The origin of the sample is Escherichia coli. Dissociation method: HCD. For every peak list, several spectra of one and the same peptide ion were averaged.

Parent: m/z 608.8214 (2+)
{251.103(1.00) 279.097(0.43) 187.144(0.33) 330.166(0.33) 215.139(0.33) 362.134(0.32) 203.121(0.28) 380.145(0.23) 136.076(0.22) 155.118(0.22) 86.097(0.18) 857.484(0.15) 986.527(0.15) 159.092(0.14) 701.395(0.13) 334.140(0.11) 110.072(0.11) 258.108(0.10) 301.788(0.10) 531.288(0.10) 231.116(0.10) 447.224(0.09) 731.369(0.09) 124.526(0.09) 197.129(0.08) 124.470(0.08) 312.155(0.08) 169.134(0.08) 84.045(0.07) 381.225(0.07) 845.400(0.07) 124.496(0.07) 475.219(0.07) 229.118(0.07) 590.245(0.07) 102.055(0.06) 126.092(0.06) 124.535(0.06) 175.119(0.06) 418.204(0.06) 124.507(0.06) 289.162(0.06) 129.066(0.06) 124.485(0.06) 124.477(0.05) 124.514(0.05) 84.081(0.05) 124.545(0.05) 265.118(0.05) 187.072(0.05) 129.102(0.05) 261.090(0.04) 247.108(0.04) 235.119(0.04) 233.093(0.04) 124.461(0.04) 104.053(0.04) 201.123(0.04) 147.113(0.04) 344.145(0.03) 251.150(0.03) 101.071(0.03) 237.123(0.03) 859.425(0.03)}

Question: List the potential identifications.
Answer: VMEGVK(+42.01)LENR, 0.99

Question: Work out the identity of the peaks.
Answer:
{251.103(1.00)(n/a) 279.097(0.43)(n/a) 187.144(0.33)(n/a) 330.166(0.33)(n/a) 215.139(0.33)(n/a) 362.134(0.32)(n/a) 203.121(0.28)(a2) 380.145(0.23)(n/a) 136.076(0.22)(n/a) 155.118(0.22)(n/a) 86.097(0.18)(immonium L/I) 857.484(0.15)(y7) 986.527(0.15)(y8) 159.092(0.14)(n/a) 701.395(0.13)(y5) 334.140(0.11)(n/a) 110.072(0.11)(n/a) 258.108(0.10)(n/a) 301.788(0.10)(n/a) 531.288(0.10)(y4) 231.116(0.10)(b2) 447.224(0.09)(n/a) 731.369(0.09)(n/a) 124.526(0.09)(n/a) 197.129(0.08)(n/a) 124.470(0.08)(n/a) 312.155(0.08)(n/a) 169.134(0.08)(n/a) 84.045(0.07)(immonium E-H2O) 381.225(0.07)(n/a) 845.400(0.07)(n/a) 124.496(0.07)(n/a) 475.219(0.07)(n/a) 229.118(0.07)(n/a) 590.245(0.07)(n/a) 102.055(0.06)(immonium E) 126.092(0.06)(immonium K(ac)-NH3) 124.535(0.06)(n/a) 175.119(0.06)(y1) 418.204(0.06)(y3) 124.507(0.06)(n/a) 289.162(0.06)(y2) 129.066(0.06)(n/a) 124.485(0.06)(n/a) 124.477(0.05)(n/a) 124.514(0.05)(n/a) 84.081(0.05)(n/a) 124.545(0.05)(n/a) 265.118(0.05)(n/a) 187.072(0.05)(n/a) 129.102(0.05)(n/a) 261.090(0.04)(n/a) 247.108(0.04)(n/a) 235.119(0.04)(n/a) 233.093(0.04)(n/a) 124.461(0.04)(n/a) 104.053(0.04)(immonium M) 201.123(0.04)(n/a) 147.113(0.04)(n/a) 344.145(0.03)(n/a) 251.150(0.03)(n/a) 101.071(0.03)(n/a) 237.123(0.03)(n/a) 859.425(0.03)(n/a)}

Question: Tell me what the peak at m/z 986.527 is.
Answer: The annotation at m/z 986.527 is y8, which stands for the last 8 residues (EGVKLENR), charge 1+.

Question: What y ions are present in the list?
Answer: y1, y2, y3, y4, y5, y7 and y8.